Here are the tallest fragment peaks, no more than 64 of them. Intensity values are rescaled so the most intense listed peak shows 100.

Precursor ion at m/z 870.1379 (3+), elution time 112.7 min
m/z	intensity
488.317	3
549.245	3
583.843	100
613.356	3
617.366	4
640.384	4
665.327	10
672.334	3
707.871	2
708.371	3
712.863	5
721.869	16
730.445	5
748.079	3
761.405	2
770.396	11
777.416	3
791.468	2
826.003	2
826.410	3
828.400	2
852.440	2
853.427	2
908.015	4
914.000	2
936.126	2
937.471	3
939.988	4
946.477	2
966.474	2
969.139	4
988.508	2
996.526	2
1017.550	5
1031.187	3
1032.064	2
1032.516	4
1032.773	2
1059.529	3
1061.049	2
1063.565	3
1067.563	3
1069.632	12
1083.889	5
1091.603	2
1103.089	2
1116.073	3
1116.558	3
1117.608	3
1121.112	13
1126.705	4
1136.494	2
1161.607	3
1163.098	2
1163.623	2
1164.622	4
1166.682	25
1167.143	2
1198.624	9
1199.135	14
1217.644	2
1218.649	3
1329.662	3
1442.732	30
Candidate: VIAGSFPEHYLDLPPELIQ[+0.9840]TVLR - 0.90
Mods: deamidation on Q19
Mass error: -1.1 ppm
Explained intensity: 68%
Bond coverage: 10 of 22
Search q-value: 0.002
Precursor neutral mass: 2607.392 Da
Fragment annotation:
y4 488.317
y5 +Q[+0.9840] 617.366
y6 +I 730.445
y9 +PEL 1069.632
y10 +P 1166.682
y10^2 583.843
y11^2 +L 640.384
y17^2 1017.550
y20^2 +GSF 1163.098
y21^2 +A 1198.624
b12 1329.662
b12^2 665.327
b13 +L 1442.732
b13^2 721.869
b14^2 +P 770.396
b17^2 +PEL 939.988
b18^2 +I 996.526
b19^2 +Q[+0.9840] 1061.049
b22^2 +TVL 1217.644
b13-18^2 712.863
y21^2 iso1 1199.135

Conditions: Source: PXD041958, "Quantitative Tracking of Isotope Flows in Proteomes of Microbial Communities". Sample conditions: organism: acid mine drainage microbial community; material: biofilm; time: time point 0; setting: laboratory bioreactor, 40 °C, aerobic. Proteins were proteolysed with trypsin. Acquisition details: instrument LTQ Orbitrap Velos, fragmentation CID.